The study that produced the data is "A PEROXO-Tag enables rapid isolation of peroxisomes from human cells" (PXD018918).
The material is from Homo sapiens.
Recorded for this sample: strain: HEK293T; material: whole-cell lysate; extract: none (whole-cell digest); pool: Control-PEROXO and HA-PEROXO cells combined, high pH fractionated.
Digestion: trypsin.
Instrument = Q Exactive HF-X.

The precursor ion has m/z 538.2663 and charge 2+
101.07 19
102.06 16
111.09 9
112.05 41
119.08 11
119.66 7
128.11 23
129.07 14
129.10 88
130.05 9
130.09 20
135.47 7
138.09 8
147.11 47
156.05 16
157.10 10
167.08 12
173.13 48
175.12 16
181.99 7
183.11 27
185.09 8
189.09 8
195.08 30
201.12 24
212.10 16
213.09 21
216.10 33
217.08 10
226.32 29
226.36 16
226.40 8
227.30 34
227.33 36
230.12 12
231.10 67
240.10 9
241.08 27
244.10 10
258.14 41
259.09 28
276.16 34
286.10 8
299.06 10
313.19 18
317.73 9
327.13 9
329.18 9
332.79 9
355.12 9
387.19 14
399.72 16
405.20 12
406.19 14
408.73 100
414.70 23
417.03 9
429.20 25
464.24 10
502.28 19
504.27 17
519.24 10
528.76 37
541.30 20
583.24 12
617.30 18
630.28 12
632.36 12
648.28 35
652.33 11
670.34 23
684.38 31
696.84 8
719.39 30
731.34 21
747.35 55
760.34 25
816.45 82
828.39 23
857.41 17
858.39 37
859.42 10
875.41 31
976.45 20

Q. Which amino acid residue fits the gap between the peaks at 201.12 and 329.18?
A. Gap of 128.06 observed, consistent with residue mass 128.06 for glutamine (Q).

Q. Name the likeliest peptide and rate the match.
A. VTQVENEEK
Confidence: 99%

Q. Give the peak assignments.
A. imm Q (101.07) | imm E (102.06) | y1-H2O (129.10) | y1-NH3 (130.09) | y1 (147.11) | a2 (173.13) | b2-H2O (183.11) | b2 (201.12) | y2-H2O (258.14) | y2 (276.16) | b3 (329.18) | y3-H2O (387.19) | y3 (405.20) | y7-H2O^2 (429.20) | y4 (519.24) | y5-H2O (630.28) | y5 (648.28) | y6 (747.35) | y7-H2O (857.41) | y7-NH3 (858.39) | y7 (875.41) | y8 (976.45)

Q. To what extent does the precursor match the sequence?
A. Theoretical m/z = 538.2669, thus error = -1.2 ppm.

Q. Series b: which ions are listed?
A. b2 and b3.